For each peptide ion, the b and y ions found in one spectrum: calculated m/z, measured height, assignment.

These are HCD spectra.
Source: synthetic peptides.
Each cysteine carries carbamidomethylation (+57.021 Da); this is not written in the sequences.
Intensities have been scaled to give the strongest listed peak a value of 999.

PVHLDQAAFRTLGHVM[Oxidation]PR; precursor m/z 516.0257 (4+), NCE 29
- 175.119(20) (y1)
- 197.128(140) (b2)
- 259.641(40) (y4++)
- 272.172(70) (y2)
- 281.653(10) (b5++)
- 328.171(30) (y5++)
- 334.187(130) (b3)
- 345.682(30) (b6++)
- 381.201(10) (b7++)
- 419.207(100) (y3)
- 447.271(10) (b4)
- 463.747(10) (y8++)
- 500.602(50) (y13+++)
- 515.276(90) (b14+++)
- 518.276(130) (y4)
- 538.944(170) (y14+++)
- 548.299(10) (b15+++)
- 562.298(40) (b5)
- 576.638(310) (y15+++)
- 597.310(20) (b16+++)
- 615.332(100) (y10++)
- 622.325(999) (y16+++)
- 650.851(150) (y11++)
- 655.334(120) (y5)
- 686.369(190) (y12++)
- 690.357(40) (b6)
- 703.881(150) (b13++)
- 712.356(30) (y6)
- 750.399(80) (y13++)
- 772.410(60) (b14++)
- 807.912(220) (y14++)
- 864.454(110) (y15++)

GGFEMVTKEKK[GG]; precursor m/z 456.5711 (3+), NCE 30
- 115.050(470) (b2)
- 261.156(190) (y1)
- 262.119(120) (b3)
- 323.698(40) (y4++)
- 374.222(190) (y5++)
- 389.251(130) (y2)
- 391.161(60) (b4)
- 423.756(260) (y6++)
- 489.276(689) (y7++)
- 518.293(200) (y3)
- 522.202(30) (b5)
- 553.797(999) (y8++)
- 621.270(20) (b6)
- 627.332(909) (y9++)
- 646.388(220) (y4)
- 655.842(190) (y10++)
- 747.436(539) (y5)
- 846.504(260) (y6)
- 977.545(110) (y7)
- 979.455(20) (b9)
- 1106.587(20) (y8)
- 1107.550(20) (b10)

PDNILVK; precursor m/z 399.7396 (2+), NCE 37
- 147.113(450) (y1)
- 213.087(250) (b2)
- 246.181(240) (y2)
- 327.130(999) (b3)
- 359.265(140) (y3)
- 440.214(350) (b4)
- 472.349(30) (y4)
- 553.298(30) (b5)
- 586.392(30) (y5)
- 701.419(80) (y6)

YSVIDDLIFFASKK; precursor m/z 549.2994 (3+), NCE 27
- 147.113(40) (y1)
- 251.103(330) (b2)
- 275.208(30) (y2)
- 290.676(20) (y5++)
- 350.171(30) (b3)
- 362.240(70) (y3)
- 364.211(120) (y6++)
- 420.753(50) (y7++)
- 433.277(140) (y4)
- 477.295(30) (y8++)
- 534.808(70) (y9++)
- 578.282(10) (b5)
- 580.345(230) (y5)
- 592.322(270) (y10++)
- 648.864(849) (y11++)
- 693.309(90) (b6)
- 698.398(999) (y12++)
- 727.414(559) (y6)
- 741.914(999) (y13++)
- 806.393(80) (b7)
- 840.498(190) (y7)
- 919.477(20) (b8)
- 953.582(60) (y8)
- 1068.609(70) (y9)
- 1183.636(220) (y10)
- 1296.720(50) (y11)